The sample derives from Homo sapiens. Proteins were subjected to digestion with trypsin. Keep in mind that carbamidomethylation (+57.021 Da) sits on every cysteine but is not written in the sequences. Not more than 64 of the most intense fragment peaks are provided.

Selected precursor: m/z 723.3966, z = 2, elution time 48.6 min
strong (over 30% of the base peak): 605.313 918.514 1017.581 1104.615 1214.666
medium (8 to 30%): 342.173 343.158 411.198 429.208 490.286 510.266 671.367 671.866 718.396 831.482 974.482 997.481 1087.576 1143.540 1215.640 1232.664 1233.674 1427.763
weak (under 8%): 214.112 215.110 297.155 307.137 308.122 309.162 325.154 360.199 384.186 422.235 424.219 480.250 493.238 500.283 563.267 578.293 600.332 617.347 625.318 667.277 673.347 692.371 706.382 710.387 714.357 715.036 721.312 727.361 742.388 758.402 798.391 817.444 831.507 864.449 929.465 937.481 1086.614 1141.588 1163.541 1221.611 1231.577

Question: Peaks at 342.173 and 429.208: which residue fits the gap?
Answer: That is a gap of 87.035, so it matches serine (S) (residue mass 87.032).

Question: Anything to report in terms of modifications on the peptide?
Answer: No.

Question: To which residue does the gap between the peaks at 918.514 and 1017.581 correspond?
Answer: A residue mass of 99.068, that of valine (V), matches the observed gap of 99.067.

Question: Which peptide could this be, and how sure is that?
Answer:
  NVQSVSIIDTELK: 99%

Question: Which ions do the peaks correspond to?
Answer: 490.286 y4; 605.313 y5; 718.396 y6; 831.482 y7; 918.514 y8; 1017.581 y9; 1104.615 y10; 1232.664 y11; 342.173 b3; 429.208 b4; 500.283 y9-H2O 2+; 1086.614 y10-H2O; 1087.576 y10-NH3; 1214.666 y11-H2O; 1215.640 y11-NH3; 325.154 b3-NH3; 411.198 b4-H2O; 510.266 b5-H2O; 710.387 b7-H2O

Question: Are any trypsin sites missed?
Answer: Zero missed sites.